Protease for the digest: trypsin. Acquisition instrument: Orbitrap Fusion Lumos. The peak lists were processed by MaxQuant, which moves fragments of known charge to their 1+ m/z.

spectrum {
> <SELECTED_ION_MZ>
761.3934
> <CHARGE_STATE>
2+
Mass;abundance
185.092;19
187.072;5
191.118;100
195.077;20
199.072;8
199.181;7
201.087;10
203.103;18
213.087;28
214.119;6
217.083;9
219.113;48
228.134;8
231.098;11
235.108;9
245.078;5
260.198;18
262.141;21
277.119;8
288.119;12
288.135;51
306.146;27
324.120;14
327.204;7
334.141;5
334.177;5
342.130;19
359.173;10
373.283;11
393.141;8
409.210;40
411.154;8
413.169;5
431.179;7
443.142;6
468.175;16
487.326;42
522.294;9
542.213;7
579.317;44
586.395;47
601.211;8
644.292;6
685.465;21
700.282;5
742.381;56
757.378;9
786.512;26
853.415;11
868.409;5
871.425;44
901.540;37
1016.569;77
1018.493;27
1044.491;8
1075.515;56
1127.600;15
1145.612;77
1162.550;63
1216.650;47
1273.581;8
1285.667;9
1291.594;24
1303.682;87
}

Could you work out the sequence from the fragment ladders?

The precursor, m/z 761.3934 with charge state 2+, has neutral mass 1520.772 Da.

y ladder, starting at 19.018 for water plus a proton, read from the C-terminus:
y2 260.198: +241.180 = possibly K + L/I
y3 373.283: +113.085 = L/I
y4 487.326: +114.043 = N
y5 586.395: +99.069 = V
y6 685.465: +99.070 = V
y7 786.512: +101.047 = T
y8 901.540: +115.028 = D
y9 1016.569: +115.029 = D
y10 1145.612: +129.043 = E
y11 1216.650: +71.038 = A
y12 1303.682: +87.032 = S
What remains between the final y ion and the whole peptide (MH+)? 218.10 = possibly A + F

b series, read from the N-terminus, beginning at a proton (1.007):
b2 219.113: +218.106 = possibly A + F
b3 306.146: +87.033 = S

That gives <218.106>SAEDDTVVNL<241.180>; these steps do not settle the rest. L stands for leucine or isoleucine, which have the same mass.

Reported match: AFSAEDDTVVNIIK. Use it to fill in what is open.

Gap 218.106 -> AF (218.106)
Gap 241.180 -> IK (241.179)
The whole peptide comes to 1520.772 Da, against 1520.772 measured.

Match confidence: 99%
Peaks accounted for:
260.198 → y2
373.283 → y3
487.326 → y4
586.395 → y5
685.465 → y6
786.512 → y7
901.540 → y8
1016.569 → y9
1145.612 → y10
1216.650 → y11
1303.682 → y12
219.113 → b2
306.146 → b3
1127.600 → y10-H2O
1285.667 → y12-H2O
288.135 → b3-H2O
359.173 → b4-H2O
191.118 → a2
199.072 → DT-H2O internal
201.087 → AE internal
214.119 → VN internal
217.083 → DT internal
228.134 → NI internal
235.108 → FS internal
245.078 → ED internal
288.119 → SAE internal
327.204 → VNI internal
431.179 → DDTV internal